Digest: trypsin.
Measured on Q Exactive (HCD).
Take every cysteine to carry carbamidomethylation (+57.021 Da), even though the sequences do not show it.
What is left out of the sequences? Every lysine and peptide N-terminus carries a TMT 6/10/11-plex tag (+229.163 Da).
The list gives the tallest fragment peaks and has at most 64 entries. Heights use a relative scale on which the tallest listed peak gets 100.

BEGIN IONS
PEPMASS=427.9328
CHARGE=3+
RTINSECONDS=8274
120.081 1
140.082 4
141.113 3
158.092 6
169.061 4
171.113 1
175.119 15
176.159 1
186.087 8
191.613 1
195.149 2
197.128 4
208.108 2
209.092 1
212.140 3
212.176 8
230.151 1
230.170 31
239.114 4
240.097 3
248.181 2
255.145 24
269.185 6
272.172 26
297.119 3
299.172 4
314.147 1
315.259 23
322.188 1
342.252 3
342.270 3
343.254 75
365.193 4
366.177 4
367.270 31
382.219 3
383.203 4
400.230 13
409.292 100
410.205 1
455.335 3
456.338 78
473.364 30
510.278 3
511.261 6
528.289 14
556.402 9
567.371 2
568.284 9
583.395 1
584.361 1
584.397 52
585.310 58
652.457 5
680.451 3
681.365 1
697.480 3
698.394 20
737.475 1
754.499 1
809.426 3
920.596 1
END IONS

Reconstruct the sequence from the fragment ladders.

The neutral mass is 1280.777 Da for the 3+ precursor at m/z 427.9328.

y ions in order from the C-terminus, measured from water plus a proton (19.018):
y1 175.119: +156.101 = R
y2 272.172: +97.053 = P
y3 400.230: +128.058 = Q
y4 528.289: +128.059 = Q
y5 585.310: +57.021 = G
y6 698.394: +113.084 = L/I
Gap from the last y ion to MH+: 583.39 = a gap of unknown composition

In the b series, reading runs from the N-terminus and begins at a proton (1.007):
b1 343.254: +342.247 = L/I with the terminal +229.16
b2 456.338: +113.084 = L/I
b3 584.397: +128.059 = Q
b4 697.480: +113.083 = L/I
b5 754.499: +57.019 = G

Assigned peptide LLQLGQQPR, theoretical mass 1280.777 Da. The mass differences alone cannot distinguish L from I.

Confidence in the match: 0.99
Annotated peaks:
158.092: y1-NH3+
171.113: LG internal
175.119: y1+
186.087: GQ internal
230.170: whole tag
255.145: y2-NH3+
272.172: y2+
299.172: QLG internal
314.147: GQQ internal
315.259: a1+
343.254: b1+
382.219: y3-H2O+
383.203: y3-NH3+
400.230: y3+
456.338: b2+
510.278: y4-H2O+
511.261: y4-NH3+
528.289: y4+
556.402: a3+
567.371: b3-NH3+
568.284: y5-NH3+
584.397: b3+
585.310: y5+
680.451: b4-NH3+
681.365: y6-NH3+
697.480: b4+
698.394: y6+
737.475: b5-NH3+
754.499: b5+
809.426: y7-NH3+